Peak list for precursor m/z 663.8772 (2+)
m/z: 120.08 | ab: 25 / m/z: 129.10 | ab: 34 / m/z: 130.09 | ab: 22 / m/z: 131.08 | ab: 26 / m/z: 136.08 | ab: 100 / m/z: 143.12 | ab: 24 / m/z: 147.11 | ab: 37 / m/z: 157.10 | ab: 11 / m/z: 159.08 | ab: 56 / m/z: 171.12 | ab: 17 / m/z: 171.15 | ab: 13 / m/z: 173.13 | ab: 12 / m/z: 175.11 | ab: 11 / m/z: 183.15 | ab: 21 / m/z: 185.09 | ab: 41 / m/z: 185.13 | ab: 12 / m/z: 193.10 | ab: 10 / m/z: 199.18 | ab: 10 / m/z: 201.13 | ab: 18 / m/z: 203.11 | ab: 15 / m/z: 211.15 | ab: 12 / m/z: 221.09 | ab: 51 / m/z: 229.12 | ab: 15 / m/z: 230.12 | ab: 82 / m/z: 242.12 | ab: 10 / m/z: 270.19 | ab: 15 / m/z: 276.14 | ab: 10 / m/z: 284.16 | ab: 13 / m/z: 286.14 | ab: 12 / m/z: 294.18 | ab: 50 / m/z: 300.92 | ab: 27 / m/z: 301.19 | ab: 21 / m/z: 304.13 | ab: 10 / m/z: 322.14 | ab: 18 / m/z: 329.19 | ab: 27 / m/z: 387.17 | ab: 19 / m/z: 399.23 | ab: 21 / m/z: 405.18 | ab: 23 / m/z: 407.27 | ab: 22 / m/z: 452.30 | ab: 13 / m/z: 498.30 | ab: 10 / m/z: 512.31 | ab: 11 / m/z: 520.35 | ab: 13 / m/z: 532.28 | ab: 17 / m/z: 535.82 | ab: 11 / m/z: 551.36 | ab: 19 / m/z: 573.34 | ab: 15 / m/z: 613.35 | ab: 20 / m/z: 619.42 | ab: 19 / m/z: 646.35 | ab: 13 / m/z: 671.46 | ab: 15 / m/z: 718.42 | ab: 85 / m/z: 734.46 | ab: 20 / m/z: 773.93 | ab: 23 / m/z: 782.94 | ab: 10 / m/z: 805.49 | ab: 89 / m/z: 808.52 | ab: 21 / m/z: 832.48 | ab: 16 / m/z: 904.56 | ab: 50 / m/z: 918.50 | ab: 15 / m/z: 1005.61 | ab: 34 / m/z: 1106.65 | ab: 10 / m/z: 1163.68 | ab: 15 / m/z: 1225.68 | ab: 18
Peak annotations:
mz,ion
147.11,y1
294.18,y2
407.27,y3
520.35,y4
619.42,y5
734.46,y6
805.49,y7
904.56,y8
1005.61,y9
1106.65,y10
1163.68,y11
221.09,b2
322.14,b3
129.10,y1-H2O
130.09,y1-NH3
573.34,y11-H2O(2+)
304.13,b3-H2O
405.18,b4-H2O
193.10,a2
286.14,internal VAD
399.23,internal ADVL
120.08,imm. F
136.08,imm. Y
Leading candidate: YGTTVADVLIFK (confident, 99%)
Mass error: +12.6 ppm | Intensity explained: 45% | Cleavages seen: 11 of 11 | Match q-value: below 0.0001 | Precursor neutral mass: 1325.740 Da | Residues the ladder does not order: none

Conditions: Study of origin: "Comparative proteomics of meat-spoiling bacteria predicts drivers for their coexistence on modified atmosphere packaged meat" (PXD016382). Digested with trypsin. Instrument: Q Exactive HF-X (fragmentation by HCD).